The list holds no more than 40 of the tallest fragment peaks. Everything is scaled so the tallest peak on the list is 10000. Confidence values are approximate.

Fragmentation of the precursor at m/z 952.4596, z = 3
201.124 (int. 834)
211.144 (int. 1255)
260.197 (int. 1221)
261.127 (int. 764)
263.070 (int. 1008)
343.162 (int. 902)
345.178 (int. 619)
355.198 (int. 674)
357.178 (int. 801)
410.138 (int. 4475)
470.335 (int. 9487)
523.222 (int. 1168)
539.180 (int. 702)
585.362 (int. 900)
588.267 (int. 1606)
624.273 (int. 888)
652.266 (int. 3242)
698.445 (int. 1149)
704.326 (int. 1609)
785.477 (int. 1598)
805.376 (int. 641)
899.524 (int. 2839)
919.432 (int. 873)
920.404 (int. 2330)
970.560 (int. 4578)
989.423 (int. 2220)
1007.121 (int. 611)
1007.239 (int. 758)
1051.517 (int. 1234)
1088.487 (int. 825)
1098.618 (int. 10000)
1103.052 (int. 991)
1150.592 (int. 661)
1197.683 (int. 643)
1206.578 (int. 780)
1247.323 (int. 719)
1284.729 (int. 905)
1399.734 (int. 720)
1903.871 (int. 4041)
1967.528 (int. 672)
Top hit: FDM(+15.99)LEPGLSSFDTDSVGAANSLDPLLK (confidence 99%)
Modifications: oxidation on M3; Formula: C125H195N29O45S; Explained intensity: 72%; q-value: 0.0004; Protein match: Guanosine-diphosphatase (GDA1, P32621); Neutral mass: 2854.357 Da; Order not shown by the fragments: F1-M3, P6-L8, S9-T13, G17-A18, P24-L25, L26-K27
Assigned peaks: 201.124 = int(LS), 211.144 = int(PL), 260.197 = y2, 261.127 = int(M(+15.99)L), 263.070 = int(DM(+15.99)), 345.178 = int(GLSS), 355.198 = int(PGLS), 410.138 = b3, 470.335 = y4, 523.222 = b4, 585.362 = y5, 588.267 = b5-CH4SO, 624.273 = a5, 652.266 = b5, 698.445 = y6, 785.477 = y7, 899.524 = y8, 919.432 = b8, 970.560 = y9, 1098.618 = y11, 1197.683 = y12, 1284.729 = y13, 1399.734 = y14

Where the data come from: The sample analysed here came from Saccharomyces cerevisiae. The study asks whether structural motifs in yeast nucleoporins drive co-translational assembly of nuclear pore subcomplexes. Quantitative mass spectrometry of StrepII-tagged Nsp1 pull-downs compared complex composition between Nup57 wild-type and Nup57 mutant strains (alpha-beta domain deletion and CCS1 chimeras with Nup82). The sample: material: affinity pull-down eluate. For digestion, trypsin was used. The measurements were made on Orbitrap Fusion Lumos. Processing: isotope clusters collapsed and converted to charge 1; other peaks left as measured.